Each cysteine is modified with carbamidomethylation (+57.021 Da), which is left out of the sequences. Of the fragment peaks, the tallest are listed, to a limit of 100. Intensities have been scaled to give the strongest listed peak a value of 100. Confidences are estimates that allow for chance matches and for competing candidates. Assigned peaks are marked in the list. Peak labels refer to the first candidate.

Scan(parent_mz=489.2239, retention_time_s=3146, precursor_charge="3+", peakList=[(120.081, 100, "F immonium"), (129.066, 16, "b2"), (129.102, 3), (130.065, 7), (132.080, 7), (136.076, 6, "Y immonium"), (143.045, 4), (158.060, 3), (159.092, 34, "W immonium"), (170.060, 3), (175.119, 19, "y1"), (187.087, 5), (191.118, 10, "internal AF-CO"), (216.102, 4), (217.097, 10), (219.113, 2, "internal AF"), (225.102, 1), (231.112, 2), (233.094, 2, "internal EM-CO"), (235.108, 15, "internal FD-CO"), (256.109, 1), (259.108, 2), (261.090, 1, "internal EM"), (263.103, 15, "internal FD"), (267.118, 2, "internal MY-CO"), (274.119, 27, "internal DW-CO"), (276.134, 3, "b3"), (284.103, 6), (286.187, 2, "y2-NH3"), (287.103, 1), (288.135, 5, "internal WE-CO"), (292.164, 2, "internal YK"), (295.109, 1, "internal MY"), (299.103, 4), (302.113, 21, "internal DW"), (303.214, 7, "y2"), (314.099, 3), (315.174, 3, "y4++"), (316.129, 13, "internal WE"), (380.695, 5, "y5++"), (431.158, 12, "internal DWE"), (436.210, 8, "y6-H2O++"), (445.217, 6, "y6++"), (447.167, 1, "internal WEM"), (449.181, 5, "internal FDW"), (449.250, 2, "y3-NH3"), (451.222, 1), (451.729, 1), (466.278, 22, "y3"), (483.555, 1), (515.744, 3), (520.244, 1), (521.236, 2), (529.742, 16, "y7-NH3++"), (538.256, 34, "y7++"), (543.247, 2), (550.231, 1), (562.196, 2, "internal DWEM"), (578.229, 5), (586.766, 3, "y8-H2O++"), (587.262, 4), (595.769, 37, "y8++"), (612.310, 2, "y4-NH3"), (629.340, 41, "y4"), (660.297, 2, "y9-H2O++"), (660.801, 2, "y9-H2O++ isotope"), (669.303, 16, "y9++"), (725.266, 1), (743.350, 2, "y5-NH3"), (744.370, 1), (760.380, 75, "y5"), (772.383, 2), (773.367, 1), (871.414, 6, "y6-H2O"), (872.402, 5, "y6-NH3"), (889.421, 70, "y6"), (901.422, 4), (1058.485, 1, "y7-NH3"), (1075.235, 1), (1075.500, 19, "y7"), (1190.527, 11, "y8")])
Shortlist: {"GAFDWEMYYKR": "very high"}
Mods: none | Chemical formula: C69H92N16O18S | Error: +0.2 ppm | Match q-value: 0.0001

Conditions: Organism(s): Homo sapiens. Recorded for this sample: strain: HAP1; material: cells; genotype: ADO knockout, transfected with JUNB-FLAG plasmid; health: chronic myelogenous leukemia derived cell line; treatment: non-targeting control siRNA; dose: 25 nM siRNA; medium: IMDM; extract: JUNB-FLAG immunoprecipitation (Flag-Trap), Arg-C digest. The instrument in this experiment was Orbitrap Eclipse; ions were fragmented by HCD.